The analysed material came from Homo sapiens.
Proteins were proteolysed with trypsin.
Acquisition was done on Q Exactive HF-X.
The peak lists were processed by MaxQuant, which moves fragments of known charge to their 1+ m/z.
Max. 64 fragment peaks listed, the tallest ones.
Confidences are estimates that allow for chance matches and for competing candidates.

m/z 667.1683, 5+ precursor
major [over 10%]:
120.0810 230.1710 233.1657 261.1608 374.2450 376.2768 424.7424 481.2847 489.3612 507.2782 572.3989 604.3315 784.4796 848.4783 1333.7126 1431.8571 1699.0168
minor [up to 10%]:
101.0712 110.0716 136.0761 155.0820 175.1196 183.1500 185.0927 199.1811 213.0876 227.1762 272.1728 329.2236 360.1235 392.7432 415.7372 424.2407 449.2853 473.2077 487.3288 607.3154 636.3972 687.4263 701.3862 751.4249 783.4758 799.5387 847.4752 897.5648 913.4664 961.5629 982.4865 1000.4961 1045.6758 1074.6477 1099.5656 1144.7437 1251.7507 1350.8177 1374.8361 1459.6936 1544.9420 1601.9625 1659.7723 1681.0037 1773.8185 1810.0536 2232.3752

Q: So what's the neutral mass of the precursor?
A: Evaluating 5 × (m/z − 1.00728) gives 3330.805 Da.

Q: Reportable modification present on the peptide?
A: Yes. On the peptide: a TMT 6/10/11-plex tag on the N-terminus and a TMT 6/10/11-plex tag on K25.

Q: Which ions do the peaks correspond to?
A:
101.0712 immonium Q
120.0810 immonium F
136.0761 immonium Y
175.1196 y1
230.1710 intact tag
272.1728 y2
507.2782 b3
604.3315 b4
701.3862 b5
799.5387 y5
913.4664 b7
982.4865 b8-H2O
1000.4961 b8
1045.6758 y7
1099.5656 b9
1144.7437 y8
1374.8361 y10
1431.8571 y11
1544.9420 y12
1601.9625 y13
1681.0037 y14-H2O
1699.0168 y14
1810.0536 y15-NH3

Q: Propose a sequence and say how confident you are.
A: (tmt)-YGGPPPDSVYSGVQPGIGTEVFVGK(tmt)IPR
Confidence: firm
Competing matches: none